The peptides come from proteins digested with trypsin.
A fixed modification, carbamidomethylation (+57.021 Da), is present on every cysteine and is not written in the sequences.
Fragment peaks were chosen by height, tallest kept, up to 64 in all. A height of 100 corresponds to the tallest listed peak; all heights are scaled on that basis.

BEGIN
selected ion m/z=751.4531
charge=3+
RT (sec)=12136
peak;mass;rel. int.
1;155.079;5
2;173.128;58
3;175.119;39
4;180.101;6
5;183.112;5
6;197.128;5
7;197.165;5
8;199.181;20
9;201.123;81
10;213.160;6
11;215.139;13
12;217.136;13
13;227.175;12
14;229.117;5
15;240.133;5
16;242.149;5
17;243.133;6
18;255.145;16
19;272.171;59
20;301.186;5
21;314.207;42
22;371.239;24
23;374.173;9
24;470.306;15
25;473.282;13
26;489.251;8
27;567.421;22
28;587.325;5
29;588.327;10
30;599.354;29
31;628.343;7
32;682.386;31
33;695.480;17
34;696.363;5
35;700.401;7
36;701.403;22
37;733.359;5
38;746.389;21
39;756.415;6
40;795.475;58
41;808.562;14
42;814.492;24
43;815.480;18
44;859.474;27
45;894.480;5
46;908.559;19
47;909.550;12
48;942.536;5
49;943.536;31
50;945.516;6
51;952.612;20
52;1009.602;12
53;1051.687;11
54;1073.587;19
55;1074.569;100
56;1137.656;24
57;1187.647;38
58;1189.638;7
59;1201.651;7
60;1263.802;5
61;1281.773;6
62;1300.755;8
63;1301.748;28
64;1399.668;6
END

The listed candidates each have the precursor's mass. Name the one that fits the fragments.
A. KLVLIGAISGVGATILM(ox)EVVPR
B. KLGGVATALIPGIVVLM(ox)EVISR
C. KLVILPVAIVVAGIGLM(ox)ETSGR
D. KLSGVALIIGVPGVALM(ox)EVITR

Which one? A, KLVLIGAISGVGATILM(ox)EVVPR. Ion types: b and y; matched: 14 for A, 1 for B, 2 for C and 5 for D.

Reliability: confident, 99%
Assigned peaks:
272.17 y(2)+
795.48 y(7)-CH4SO+
175.12 y(1)+
682.39 y(6)-CH4SO+
599.35 y(5)+
859.47 y(7)+
1137.66 y(11)-CH4SO+
371.24 y(3)+
567.42 b(5)+
746.39 y(6)+
952.61 b(10)+
1073.59 y(9)+
908.56 y(8)-CH4SO+
695.48 b(7)+
255.15 y(2)-NH3+
470.31 y(4)+
808.56 b(8)+
1009.60 y(9)-CH4SO+
1051.69 b(11)+
1201.65 y(11)+
242.15 int IGA